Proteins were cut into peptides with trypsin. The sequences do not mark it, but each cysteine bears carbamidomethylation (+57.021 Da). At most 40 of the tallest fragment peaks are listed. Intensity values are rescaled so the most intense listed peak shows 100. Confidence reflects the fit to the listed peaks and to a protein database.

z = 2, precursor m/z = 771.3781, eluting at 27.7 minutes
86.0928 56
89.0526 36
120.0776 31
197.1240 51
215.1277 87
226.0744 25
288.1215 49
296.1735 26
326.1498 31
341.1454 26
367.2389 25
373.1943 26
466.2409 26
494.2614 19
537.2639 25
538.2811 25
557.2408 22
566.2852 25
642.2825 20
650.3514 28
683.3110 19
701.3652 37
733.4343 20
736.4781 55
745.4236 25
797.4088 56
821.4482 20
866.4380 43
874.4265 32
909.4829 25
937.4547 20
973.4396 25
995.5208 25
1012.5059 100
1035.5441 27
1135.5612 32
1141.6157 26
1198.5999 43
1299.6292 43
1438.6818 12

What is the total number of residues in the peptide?
It has 12 residues.

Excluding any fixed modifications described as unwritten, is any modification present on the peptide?
Negative.

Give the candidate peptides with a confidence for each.
EITWSQFLENFK [very strong]

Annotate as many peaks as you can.
| m/z | ion |
|---|---|
| 537.2639 | y4 |
| 650.3514 | y5 |
| 797.4088 | y6 |
| 1012.5059 | y8 |
| 1198.5999 | y9 |
| 1299.6292 | y10 |

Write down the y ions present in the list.
y4, y5, y6, y8, y9 and y10.

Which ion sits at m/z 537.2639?
m/z: 537.2639 | Ion: y4 | Description: the last 4 residues (ENFK), charge 1+

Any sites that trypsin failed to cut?
None present.